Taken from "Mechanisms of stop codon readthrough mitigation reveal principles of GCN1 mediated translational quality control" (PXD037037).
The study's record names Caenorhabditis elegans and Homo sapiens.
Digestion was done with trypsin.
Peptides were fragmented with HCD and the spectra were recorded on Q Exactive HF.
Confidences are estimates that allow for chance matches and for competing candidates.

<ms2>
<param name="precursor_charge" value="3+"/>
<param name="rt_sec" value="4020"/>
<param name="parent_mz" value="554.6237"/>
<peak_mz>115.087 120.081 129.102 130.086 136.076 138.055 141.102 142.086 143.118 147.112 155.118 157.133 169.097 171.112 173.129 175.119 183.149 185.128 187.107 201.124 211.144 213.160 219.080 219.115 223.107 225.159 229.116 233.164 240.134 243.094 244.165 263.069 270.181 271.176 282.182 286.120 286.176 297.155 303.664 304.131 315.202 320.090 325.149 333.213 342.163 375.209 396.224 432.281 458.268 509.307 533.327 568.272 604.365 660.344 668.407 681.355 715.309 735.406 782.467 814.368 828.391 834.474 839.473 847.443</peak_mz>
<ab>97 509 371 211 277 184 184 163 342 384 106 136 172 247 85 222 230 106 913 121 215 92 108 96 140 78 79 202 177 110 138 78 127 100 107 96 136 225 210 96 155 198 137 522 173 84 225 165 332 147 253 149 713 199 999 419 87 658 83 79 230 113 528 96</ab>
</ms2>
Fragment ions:
m/z 129.102: y1-H2O
m/z 130.086: y1-NH3
m/z 147.112: y1
m/z 183.149: a2
m/z 211.144: b2
m/z 240.134: internal-PAA
m/z 282.182: b3
m/z 286.120: internal-MAT-H2O
m/z 297.155: internal-PAAG
m/z 304.131: internal-MAT
m/z 315.202: y2-H2O
m/z 320.090: internal-GDM(ox)
m/z 333.213: y2
m/z 396.224: internal-PAAGV
m/z 432.281: y3
m/z 509.307: b6
m/z 533.327: y4
m/z 568.272: y10-H2O(2+)
m/z 604.365: y5
m/z 681.355: b8
m/z 735.406: y6
m/z 828.391: b9
m/z 834.474: y7
Peptide: LPAAGVGDM(ox)VMATVK(cm)K, 75%; something else, 25%